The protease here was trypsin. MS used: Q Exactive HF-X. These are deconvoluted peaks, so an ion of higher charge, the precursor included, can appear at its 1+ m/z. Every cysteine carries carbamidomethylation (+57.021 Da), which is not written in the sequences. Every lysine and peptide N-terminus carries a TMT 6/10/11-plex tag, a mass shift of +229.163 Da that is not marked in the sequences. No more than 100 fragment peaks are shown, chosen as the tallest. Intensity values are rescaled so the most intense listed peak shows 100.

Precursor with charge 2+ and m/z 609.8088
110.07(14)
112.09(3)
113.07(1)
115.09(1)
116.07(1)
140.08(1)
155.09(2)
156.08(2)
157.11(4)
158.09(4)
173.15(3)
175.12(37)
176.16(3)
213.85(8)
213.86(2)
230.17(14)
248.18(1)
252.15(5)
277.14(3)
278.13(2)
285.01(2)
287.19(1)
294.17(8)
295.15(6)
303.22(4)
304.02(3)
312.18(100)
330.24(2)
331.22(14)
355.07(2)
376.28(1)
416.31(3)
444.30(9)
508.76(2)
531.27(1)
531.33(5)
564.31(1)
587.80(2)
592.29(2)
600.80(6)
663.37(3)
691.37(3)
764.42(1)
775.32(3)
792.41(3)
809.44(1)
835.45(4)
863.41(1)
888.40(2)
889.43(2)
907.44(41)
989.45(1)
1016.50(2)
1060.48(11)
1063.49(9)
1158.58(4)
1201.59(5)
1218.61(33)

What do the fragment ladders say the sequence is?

The neutral mass of the precursor (m/z 609.8088, 2+) is 1217.603 Da.

y ladder, starting at 19.018 for water plus a proton, read from the C-terminus:
y1 175.12: +156.10 = R
y2 312.18: +137.06 = H
y(n) 775.32: +463.14 = residues not identified by this step
y(n) 888.40: +113.08 = L/I
Taking the last y ion from MH+ leaves 330.21 = T with the terminal +229.16

b series from the N-terminal end, starting value H+ (1.007):
b1 331.22: +330.21 = T with the terminal +229.16
b2 444.30: +113.08 = L/I
b3 531.33: +87.03 = S
b4 691.37: +160.04 = C(+57.02)
b5 792.41: +101.04 = T
b6 907.44: +115.03 = D
(MH+ - H2O) less the final b ion: 293.16 = a gap that could be H + R

matched_peptide = TISCTDHR; calculated_mass = 1217.603 Da. Caveat: nothing in these steps tells L from I.

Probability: 99%
Fragment annotation: 312.18 (y2), 907.44 (b6), 175.12 (y1), 1218.61 (p), 331.22 (b1), 110.07 (imm H), 230.17 (tag ion), 444.30 (b2), 294.17 (y2-H2O), 600.80 (p-H2O^2+), 295.15 (y2-NH3), 531.33 (b3), 157.11 (y1-H2O), 158.09 (y1-NH3), 303.22 (a1), 112.09 (imm R-NH3), 663.37 (a4), 416.31 (a2), 691.37 (b4), 775.32 (y6), 792.41 (b5), 889.43 (b6-H2O), 888.40 (y7), 764.42 (a5)